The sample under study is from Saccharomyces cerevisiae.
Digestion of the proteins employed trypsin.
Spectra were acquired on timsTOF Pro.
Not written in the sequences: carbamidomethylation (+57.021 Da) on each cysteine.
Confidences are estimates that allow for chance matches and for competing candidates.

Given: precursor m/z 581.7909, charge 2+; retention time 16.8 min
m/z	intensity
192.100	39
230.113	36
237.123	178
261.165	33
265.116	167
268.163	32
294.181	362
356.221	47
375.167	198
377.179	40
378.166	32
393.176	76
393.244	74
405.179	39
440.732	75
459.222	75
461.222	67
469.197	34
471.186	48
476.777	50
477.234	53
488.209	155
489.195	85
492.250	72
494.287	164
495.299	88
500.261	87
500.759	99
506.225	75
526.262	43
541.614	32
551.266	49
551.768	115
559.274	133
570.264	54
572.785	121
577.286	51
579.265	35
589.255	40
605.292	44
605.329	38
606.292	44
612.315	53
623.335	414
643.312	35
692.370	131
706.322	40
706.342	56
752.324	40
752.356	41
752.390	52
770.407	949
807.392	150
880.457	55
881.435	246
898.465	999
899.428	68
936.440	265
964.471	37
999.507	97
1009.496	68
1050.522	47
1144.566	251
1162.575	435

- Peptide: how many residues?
  The peptide is 9 residues long.

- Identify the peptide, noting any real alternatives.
  #1 YTQFETVFK - 99%

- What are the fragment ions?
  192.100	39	n/a
230.113	36	internal TQ
237.123	178	a2
261.165	33	n/a
265.116	167	b2
268.163	32	n/a
294.181	362	y2
356.221	47	n/a
375.167	198	b3-H2O
377.179	40	internal TQF
378.166	32	internal FET
393.176	76	b3
393.244	74	y3
405.179	39	internal QFE
440.732	75	y7-H2O²⁺
459.222	75	n/a
461.222	67	n/a
469.197	34	n/a
471.186	48	n/a
476.777	50	n/a
477.234	53	internal FETV
488.209	155	n/a
489.195	85	n/a
492.250	72	n/a
494.287	164	n/a
495.299	88	n/a
500.261	87	y8²⁺
500.759	99	y8²⁺ iso1
506.225	75	internal TQFE
526.262	43	n/a
541.614	32	n/a
551.266	49	n/a
551.768	115	n/a
559.274	133	n/a
570.264	54	n/a
572.785	121	precursor-H2O²⁺
577.286	51	n/a
579.265	35	n/a
589.255	40	n/a
605.292	44	n/a
605.329	38	y5-H2O
606.292	44	n/a
612.315	53	n/a
623.335	414	y5
643.312	35	n/a
692.370	131	n/a
706.322	40	n/a
706.342	56	n/a
752.324	40	b6-H2O
752.356	41	n/a
752.390	52	y6-H2O
770.407	949	y6
807.392	150	n/a
880.457	55	y7-H2O
881.435	246	y7-NH3
898.465	999	y7
899.428	68	n/a
936.440	265	n/a
964.471	37	n/a
999.507	97	y8
1009.496	68	n/a
1050.522	47	n/a
1144.566	251	n/a
1162.575	435	precursor

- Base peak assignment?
  What appears at m/z 898.465 is y7, namely the last 7 residues (QFETVFK), charge 1+.

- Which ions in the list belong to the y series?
  y2, y3, y5, y6, y7 and y8.

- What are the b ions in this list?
  b2 and b3.